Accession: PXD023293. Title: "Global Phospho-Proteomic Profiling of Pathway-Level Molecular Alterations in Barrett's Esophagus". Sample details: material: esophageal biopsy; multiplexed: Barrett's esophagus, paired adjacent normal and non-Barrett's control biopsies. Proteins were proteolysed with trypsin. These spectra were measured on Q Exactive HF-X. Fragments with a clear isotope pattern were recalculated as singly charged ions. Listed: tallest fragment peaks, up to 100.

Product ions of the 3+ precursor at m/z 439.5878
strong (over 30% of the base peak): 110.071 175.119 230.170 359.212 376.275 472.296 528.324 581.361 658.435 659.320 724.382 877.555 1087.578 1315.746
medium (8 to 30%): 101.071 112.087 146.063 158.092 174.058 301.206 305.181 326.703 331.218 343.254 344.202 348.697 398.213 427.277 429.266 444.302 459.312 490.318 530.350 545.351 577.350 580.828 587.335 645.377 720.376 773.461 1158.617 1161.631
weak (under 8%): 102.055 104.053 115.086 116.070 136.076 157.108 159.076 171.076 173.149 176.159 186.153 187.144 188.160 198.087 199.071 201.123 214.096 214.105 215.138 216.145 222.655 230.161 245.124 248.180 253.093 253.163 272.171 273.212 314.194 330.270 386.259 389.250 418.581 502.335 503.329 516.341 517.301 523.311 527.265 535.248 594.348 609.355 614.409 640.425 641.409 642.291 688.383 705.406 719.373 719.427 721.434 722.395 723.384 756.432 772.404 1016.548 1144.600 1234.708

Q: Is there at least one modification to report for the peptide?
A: Yep: a TMT 6/10/11-plex tag on the N-terminus.

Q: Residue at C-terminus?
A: Arginine, R.

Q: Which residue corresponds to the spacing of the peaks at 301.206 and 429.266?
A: Gap: 128.060 | Match: glutamine (Q) | Residue mass: 128.059

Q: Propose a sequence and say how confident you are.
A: (tmt)-AQDDLTLRR
Confidence: high
Lower-ranked matches: none close

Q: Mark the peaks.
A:
658.435  y5
230.170  tag ion
175.119  y1
659.320  b4
528.324  y4-NH3
773.461  y6
101.071  Q immonium
429.266  b2
427.277  y3-NH3
112.087  R-NH3 immonium
444.302  y3
158.092  y1-NH3
545.351  y4
301.206  b1
331.218  y2
640.425  y5-H2O
273.212  a1
314.194  y2-NH3
641.409  y5-NH3
1016.548  y8
772.404  b5
527.265  b3-NH3
157.108  y1-H2O
222.655  y3++
642.291  b4-NH3
756.432  y6-NH3

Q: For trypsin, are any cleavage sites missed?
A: 1, located after R8.

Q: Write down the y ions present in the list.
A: y1, y2, y3, y4, y5, y6 and y8.

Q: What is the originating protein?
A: RelA-associated inhibitor (PPP1R13L, Q8WUF5), residues 236 to 244.